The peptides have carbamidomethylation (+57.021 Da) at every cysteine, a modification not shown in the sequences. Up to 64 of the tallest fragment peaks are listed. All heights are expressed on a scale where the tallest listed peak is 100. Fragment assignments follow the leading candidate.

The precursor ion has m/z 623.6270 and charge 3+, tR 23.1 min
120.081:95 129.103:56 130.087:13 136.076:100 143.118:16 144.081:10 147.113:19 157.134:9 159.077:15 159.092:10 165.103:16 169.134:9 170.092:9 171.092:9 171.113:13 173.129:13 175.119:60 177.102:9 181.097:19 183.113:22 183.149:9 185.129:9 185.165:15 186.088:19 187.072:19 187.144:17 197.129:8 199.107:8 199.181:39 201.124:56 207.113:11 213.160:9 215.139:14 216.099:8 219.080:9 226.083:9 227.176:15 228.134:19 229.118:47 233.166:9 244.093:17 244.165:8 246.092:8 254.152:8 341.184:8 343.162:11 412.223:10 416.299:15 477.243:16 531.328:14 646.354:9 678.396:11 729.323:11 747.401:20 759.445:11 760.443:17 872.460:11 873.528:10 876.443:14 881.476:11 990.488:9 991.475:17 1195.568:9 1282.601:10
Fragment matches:
- 120.081: immonium F
- 175.119: y1
- 201.124: a2
- 229.118: b2
- 343.162: DIN internal
- 416.299: y3
- 531.328: y4
- 646.354: y5
- 747.401: y6
- 876.443: y7
- 991.475: y8
- 1195.568: y10
- 1282.601: y11
Sequences that fit: {"IDINMSGFN(deam)ETDDLKR": "95%"}
PTMs: deamidation on N9
Calculated monoisotopic mass: 1867.8622 Da
Matched intensity: 33%
Protein match: Plastin-3 (PLS3, P13797)
Residues: 321-336
Measured neutral mass: 1867.859 Da

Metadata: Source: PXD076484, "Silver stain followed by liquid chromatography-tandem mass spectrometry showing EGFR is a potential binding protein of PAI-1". The sample under study is from Homo sapiens. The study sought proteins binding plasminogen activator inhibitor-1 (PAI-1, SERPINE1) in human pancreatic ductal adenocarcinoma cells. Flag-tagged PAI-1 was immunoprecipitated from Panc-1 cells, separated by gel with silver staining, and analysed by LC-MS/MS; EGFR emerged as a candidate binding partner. Sample details: strain: Panc-1; material: pancreatic ductal adenocarcinoma cells; treatment: pull-down with bait Flag-PAI-1; extract: anti-Flag immunoprecipitate. Proteins were digested with trypsin. Run on Q Exactive Plus, fragmented with HCD.